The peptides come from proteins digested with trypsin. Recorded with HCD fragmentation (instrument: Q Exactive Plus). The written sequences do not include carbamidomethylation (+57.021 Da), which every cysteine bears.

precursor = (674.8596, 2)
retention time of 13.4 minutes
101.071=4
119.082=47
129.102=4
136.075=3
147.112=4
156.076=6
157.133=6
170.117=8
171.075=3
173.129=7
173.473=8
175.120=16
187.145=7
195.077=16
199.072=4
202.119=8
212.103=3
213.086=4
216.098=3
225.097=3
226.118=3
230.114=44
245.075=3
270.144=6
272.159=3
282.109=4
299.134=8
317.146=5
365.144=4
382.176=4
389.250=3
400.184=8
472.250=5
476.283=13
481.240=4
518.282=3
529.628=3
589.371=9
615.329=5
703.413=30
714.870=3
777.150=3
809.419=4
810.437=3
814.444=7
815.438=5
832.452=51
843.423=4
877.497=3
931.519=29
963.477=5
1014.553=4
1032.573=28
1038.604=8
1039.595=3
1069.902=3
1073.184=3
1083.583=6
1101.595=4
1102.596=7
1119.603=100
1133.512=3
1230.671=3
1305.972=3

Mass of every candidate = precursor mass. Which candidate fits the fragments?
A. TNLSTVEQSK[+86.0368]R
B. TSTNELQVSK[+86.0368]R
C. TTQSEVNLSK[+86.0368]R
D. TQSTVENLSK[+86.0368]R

D (TQSTVENLSK[+86.0368]R). How many b and y ions match? 5 for A, 4 for B, 6 for C and 11 for D.

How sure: 90%
Assignments: 101.071 (imm(Q)), 175.120 (y1), 202.119 (a2), 212.103 (b2-H2O), 213.086 (b2-NH3), 216.098 (internal-QS), 230.114 (b2), 299.134 (b3-H2O), 317.146 (b3), 389.250 (y2), 400.184 (b4-H2O), 476.283 (y3), 589.371 (y4), 615.329 (y10-H2O^2), 703.413 (y5), 814.444 (y6-H2O), 815.438 (y6-NH3), 832.452 (y6), 931.519 (y7), 1014.553 (y8-H2O), 1032.573 (y8), 1101.595 (y9-H2O), 1119.603 (y9)